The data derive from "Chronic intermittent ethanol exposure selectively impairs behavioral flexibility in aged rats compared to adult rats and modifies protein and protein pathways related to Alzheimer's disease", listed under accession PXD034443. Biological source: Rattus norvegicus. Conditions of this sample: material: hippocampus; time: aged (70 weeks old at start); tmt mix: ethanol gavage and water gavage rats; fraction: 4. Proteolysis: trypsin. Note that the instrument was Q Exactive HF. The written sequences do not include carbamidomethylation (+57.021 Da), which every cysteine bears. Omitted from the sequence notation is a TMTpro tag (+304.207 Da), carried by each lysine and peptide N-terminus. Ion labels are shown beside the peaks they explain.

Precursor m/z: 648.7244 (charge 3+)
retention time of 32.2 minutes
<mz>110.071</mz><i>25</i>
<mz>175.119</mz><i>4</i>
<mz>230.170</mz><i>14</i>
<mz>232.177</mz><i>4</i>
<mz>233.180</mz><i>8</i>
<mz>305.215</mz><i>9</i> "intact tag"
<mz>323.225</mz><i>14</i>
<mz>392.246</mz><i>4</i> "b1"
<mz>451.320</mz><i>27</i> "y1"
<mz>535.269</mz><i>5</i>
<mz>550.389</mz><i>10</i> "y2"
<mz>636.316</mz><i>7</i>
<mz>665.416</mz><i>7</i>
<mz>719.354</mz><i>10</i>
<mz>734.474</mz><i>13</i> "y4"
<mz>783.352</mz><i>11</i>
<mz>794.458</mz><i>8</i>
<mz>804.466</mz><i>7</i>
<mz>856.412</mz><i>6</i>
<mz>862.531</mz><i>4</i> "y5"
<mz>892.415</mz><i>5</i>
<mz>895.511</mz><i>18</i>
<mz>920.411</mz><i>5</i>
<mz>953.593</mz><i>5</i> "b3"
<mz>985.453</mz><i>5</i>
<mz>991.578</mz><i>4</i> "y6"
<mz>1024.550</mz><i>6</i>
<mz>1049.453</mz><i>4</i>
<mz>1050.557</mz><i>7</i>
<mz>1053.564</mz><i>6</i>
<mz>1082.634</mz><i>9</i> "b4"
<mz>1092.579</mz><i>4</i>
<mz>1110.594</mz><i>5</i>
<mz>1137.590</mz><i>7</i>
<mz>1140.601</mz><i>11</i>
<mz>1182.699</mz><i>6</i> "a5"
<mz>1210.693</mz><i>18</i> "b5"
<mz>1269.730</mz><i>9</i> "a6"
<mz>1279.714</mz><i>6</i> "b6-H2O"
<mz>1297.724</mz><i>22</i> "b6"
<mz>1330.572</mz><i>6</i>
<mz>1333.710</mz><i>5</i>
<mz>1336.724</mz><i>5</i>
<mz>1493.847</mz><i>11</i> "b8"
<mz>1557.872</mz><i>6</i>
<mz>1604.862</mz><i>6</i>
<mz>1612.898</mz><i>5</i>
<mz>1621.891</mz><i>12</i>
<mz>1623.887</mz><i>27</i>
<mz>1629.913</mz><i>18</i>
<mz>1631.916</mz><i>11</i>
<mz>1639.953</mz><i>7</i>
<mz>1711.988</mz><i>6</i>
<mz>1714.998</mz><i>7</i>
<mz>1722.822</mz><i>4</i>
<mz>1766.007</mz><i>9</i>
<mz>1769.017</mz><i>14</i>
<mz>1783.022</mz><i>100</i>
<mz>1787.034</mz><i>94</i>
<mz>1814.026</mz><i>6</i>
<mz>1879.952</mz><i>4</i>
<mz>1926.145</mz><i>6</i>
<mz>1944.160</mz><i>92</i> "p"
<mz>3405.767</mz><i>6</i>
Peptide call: SKEEQSPVK
Reliability: confident
Modified residues: only the fixed ones
Molecular formula: C67[13C]21H149N15[15N]6O26
Calculated mass: 1943.1509 Da
Matched intensity: 30%
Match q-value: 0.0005
Protein's organism: Rattus norvegicus
Neutral mass: 1943.151 Da